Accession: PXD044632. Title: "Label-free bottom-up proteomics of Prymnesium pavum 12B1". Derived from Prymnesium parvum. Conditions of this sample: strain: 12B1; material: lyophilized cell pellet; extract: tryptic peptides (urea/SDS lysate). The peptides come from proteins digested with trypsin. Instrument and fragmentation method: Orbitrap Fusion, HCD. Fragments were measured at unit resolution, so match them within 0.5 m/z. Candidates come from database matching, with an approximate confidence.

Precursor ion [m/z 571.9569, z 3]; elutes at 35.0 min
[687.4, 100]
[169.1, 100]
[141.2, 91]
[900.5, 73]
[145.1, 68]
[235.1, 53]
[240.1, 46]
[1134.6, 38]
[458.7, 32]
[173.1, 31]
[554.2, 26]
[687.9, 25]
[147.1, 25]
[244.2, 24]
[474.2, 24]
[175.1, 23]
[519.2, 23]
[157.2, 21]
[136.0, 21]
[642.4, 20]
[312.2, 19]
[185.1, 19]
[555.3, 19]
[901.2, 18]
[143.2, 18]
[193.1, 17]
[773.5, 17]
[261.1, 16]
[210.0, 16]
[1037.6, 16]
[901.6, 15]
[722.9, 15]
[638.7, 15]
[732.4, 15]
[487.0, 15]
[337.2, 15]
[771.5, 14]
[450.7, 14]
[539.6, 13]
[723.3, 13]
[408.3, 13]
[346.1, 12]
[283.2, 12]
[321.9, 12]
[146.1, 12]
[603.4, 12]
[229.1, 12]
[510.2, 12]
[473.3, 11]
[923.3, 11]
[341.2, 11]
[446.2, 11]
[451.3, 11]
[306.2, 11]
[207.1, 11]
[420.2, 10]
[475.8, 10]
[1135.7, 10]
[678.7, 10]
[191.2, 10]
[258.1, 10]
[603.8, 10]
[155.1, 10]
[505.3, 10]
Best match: TAPAPAAPHPASENLNR
How sure: firm
Lower-ranked matches: none in contention
Precursor error: -6.2 ppm; Matched intensity: 37%; Bond coverage: 10 of 16; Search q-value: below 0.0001; From protein: CSC1/OSCA1-like 7TM region domain-containing protein (AB1Y20_001684, A0AB34KCC9); Location: 556-572; Precursor neutral mass: 1712.849 Da
Fragment assignments: {"a2": 145.1, "b2-H2O": 155.1, "y1-H2O": 157.2, "b2": 173.1, "y1": 175.1, "b4": 341.2, "y8++": 450.7, "y13+++": 458.7, "y9++": 519.2, "y11++": 603.4, "y12++": 638.7, "y13++": 687.4, "y14++": 722.9, "y6": 732.4, "y15++": 771.5, "y8": 900.5, "y9": 1037.6, "y10": 1134.6, "y10 iso1": 1135.7}